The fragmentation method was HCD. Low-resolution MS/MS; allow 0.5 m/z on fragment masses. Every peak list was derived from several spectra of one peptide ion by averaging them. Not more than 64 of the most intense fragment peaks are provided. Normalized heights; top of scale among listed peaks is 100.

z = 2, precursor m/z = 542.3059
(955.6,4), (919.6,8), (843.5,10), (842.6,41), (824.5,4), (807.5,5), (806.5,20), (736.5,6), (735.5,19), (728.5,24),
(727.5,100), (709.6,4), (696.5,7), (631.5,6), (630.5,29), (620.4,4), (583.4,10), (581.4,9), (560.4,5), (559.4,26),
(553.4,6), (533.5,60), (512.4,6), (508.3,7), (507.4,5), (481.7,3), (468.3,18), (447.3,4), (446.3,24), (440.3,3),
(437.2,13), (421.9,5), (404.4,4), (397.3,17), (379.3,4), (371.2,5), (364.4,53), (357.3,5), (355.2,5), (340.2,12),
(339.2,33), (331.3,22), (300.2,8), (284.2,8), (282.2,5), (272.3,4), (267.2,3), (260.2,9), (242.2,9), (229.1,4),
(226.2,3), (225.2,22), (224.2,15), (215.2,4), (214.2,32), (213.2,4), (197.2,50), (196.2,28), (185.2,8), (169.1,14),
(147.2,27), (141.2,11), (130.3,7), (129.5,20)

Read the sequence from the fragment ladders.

The precursor is at m/z 542.3059, its charge is 2+, and its neutral mass is 1082.597 Da.

From a start of water plus a proton (19.018), the y ions read from the C-terminal end:
y1 147.2: +128.2 = K/Q
y2 260.2: +113.0 = L/I
y3 331.3: +71.1 = A
y4 446.3: +115.0 = D
y5 559.4: +113.1 = L/I
y6 630.5: +71.1 = A
y7 727.5: +97.0 = P
y8 842.6: +115.1 = D
y9 955.6: +113.0 = L/I
Gap between the last y ion and the whole peptide (MH+): 128.0 = K/Q

From the N-terminus, the b series, with one proton (1.007) as its origin:
b2 242.2: +241.2 = tentatively K/Q + L/I, order unknown
b3 357.3: +115.1 = D

We match the spectrum to QLDPALDALK, calculated mass 1082.597 Da. Caveat: nothing in these steps tells L from I or K from Q.

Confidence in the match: almost certain
What each peak is:
* 147.2 = y1
* 214.2 = a2
* 224.2 = b2-H2O
* 225.2 = b2-NH3
* 242.2 = b2
* 260.2 = y2
* 331.3 = y3
* 339.2 = b3-H2O
* 357.3 = b3
* 364.4 = y7++
* 421.9 = y8++
* 437.2 = b4-NH3
* 446.3 = y4
* 447.3 = y4 13C
* 507.4 = b5-H2O
* 508.3 = b5-NH3
* 533.5 = p-H2O++
* 559.4 = y5
* 560.4 = y5 13C
* 620.4 = b6-H2O
* 630.5 = y6
* 631.5 = y6 13C
* 709.6 = y7-H2O
* 727.5 = y7
* 728.5 = y7 13C
* 735.5 = b7-H2O
* 806.5 = b8-H2O
* 842.6 = y8
* 843.5 = y8 13C
* 919.6 = b9-H2O
* 955.6 = y9